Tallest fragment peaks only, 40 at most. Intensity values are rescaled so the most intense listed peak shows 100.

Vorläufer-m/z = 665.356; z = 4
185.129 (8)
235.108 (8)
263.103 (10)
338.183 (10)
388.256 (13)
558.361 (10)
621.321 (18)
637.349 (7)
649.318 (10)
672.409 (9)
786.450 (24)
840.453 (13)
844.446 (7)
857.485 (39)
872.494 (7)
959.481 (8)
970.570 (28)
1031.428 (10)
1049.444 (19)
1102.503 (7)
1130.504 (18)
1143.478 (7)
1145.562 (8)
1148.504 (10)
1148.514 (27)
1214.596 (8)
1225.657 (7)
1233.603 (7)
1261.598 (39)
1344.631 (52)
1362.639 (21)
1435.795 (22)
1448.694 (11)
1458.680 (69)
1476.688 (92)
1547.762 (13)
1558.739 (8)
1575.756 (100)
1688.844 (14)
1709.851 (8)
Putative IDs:
* DFVASHD[Dehydrated]GHTVITNVLIANNGIAAVK (prob. 65%)
* DFVAS[Dehydrated]HDGHTVITNVLIANNGIAAVK (prob. 10%)
* D[Dehydrated]FVASHDGHTVITNVLIANNGIAAVK (prob. 5%)
* DFVASHDGHT[Dehydrated]VITNVLIANNGIAAVK (prob. 5%)
Protein's organism: Sordaria macrospora
Explained peaks under the best match: 185.129 -> internal IA; 235.108 -> a2; 263.103 -> b2; 338.183 -> internal HTV; 388.256 -> y4; 558.361 -> y6; 672.409 -> y7; 786.450 -> y8; 840.453 -> y9-NH3; 857.485 -> y9; 970.570 -> y10; 1031.428 -> b10-H2O; 1049.444 -> b10; 1130.504 -> b11-H2O; 1148.514 -> b11; 1233.603 -> a12; 1261.598 -> b12; 1344.631 -> b13-H2O; 1362.639 -> b13; 1448.694 -> a14; 1458.680 -> b14-H2O; 1476.688 -> b14; 1547.762 -> a15; 1558.739 -> b15-NH3; 1575.756 -> b15; 1688.844 -> b16

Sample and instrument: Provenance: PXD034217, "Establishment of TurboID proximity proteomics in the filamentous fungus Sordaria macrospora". Sample from Sordaria macrospora. Recorded for this sample: material: mycelium; medium: Sordaria Westergaard's medium with 50 nM biotin and 40 mg/L arginine; time: 4 days growth; treatment: biotin boost 10 µM, 30 min; extract: biotin affinity purification (Strep-Tactin). The protease used was trypsin. Mass spectrometer: Q Exactive HF. The software merged each recognised isotope cluster into one peak at charge 1.